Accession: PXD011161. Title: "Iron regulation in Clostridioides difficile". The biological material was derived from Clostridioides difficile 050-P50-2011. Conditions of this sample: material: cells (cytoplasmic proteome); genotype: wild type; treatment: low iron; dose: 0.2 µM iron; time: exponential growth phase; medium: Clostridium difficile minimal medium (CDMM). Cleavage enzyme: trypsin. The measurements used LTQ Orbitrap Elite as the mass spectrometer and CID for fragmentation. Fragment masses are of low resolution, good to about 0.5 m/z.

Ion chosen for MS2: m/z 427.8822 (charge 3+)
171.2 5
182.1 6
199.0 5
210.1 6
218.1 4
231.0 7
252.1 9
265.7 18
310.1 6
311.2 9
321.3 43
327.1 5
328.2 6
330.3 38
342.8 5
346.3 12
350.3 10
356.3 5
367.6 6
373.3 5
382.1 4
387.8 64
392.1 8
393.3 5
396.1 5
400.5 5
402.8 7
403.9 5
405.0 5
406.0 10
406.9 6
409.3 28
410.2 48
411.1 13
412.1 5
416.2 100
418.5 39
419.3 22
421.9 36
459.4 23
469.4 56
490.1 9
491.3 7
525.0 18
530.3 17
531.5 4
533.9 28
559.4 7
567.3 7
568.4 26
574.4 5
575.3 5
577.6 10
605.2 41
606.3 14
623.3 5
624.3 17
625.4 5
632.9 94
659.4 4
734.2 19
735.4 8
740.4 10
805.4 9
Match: QSEYDEAIKAK, probability 99%
Modified residues: none | Elemental formula: C55H88N14O21 | Backbone bonds with an ion: 9 of 10 | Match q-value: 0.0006 | Order not shown by the fragments: A10-K11
Interpreted peaks: 387.8 = y(7)^2, 469.4 = y(8)^2, 330.3 = y(6)^2, 421.9 = precursor-H2O^3, 533.9 = y(9)^2, 568.4 = b(10)^2 or y(10)-H2O^2, 459.4 = y(4), 734.2 = b(6)-H2O, 265.7 = y(5)^2, 530.3 = y(5), 346.3 = y(3), 577.6 = y(10)^2, 805.4 = b(7)-H2O, 490.1 = b(4)-H2O, 735.4 = b(6)-H2O isotope, 623.3 = b(5), 327.1 = b(3)-H2O, 659.4 = y(6), 218.1 = y(2), 531.5 = y(5) isotope